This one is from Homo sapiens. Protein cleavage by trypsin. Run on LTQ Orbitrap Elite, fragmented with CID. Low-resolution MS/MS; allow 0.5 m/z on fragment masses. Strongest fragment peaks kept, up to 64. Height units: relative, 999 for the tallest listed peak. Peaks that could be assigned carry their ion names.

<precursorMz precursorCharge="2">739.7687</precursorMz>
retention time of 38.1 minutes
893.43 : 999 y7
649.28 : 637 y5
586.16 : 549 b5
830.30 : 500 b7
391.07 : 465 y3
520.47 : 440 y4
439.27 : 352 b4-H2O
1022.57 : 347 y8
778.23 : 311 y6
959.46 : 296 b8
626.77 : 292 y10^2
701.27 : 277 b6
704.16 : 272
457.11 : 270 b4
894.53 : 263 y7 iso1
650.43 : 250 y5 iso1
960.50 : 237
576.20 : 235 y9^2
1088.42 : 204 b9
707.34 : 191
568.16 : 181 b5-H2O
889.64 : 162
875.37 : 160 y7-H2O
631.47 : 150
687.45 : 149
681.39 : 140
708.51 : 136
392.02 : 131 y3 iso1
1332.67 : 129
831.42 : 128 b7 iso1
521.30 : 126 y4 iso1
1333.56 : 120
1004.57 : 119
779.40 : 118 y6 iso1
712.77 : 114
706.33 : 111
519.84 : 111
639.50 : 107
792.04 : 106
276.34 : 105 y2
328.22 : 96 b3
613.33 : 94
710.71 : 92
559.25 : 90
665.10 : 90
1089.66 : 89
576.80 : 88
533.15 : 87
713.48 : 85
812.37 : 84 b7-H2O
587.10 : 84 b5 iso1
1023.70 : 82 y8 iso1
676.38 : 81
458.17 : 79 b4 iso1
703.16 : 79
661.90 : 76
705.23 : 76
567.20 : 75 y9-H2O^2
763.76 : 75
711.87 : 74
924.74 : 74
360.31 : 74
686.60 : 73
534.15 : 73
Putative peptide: (-17.03)-QDTEEDEEEDEK 0.99
Modified residues: cyclisation to pyroglutamate on the N-terminus
Elemental formula: C57H83N13O33
Mass error: +0.8 ppm
Bonds covered: 9 of 11
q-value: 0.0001
Taxon: Homo sapiens
Residues the ladder does not order: Q1-D2, E11-K12